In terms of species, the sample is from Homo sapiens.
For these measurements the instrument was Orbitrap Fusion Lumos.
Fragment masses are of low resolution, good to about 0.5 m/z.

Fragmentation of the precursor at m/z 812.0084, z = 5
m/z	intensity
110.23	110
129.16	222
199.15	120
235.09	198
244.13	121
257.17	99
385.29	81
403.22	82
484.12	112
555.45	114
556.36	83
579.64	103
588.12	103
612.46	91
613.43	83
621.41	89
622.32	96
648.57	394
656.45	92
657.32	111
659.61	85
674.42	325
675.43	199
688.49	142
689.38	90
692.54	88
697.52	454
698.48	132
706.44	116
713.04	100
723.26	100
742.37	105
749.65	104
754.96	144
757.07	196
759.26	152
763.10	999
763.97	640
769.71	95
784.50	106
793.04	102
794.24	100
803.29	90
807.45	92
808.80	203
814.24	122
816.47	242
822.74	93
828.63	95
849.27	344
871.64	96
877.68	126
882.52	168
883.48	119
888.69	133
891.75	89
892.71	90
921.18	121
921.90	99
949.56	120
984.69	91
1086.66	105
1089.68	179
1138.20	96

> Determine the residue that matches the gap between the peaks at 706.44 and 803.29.
The step is 96.85; proline (P) has residue mass 97.05 and matches it.

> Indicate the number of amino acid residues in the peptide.
A total of 38 residues.

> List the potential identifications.
HPELTKPPPLMAAEPTAPLSHSASSDPADRLS[Phospho]PFLAAR
Probability: 0.98
Alternatives: none found

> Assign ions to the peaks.
mz,ion
674.42,y6+
697.52,y12++
754.96,y13++
1089.68,y20++
1138.20,y21++
759.26,y21+++
235.09,b2+
706.44,b6+
803.29,b7+
621.41,b11++
692.54,b13++
757.07,b14++
888.69,b26+++
648.57,y12-H3PO4++
657.32,y6-NH3+ or b12++
891.75,b17++ or y25+++
921.18,y17++ or b27+++

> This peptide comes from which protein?
TBC1 domain family member 24 (TBC1D24, Q9ULP9), residues 449 to 486.

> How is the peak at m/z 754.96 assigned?
m/z 754.96 = y13++; the last 13 residues (DPADRLSPFLAAR), charge 2+.

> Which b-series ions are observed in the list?
b2, b6, b7, b11, b13, b14 and b26.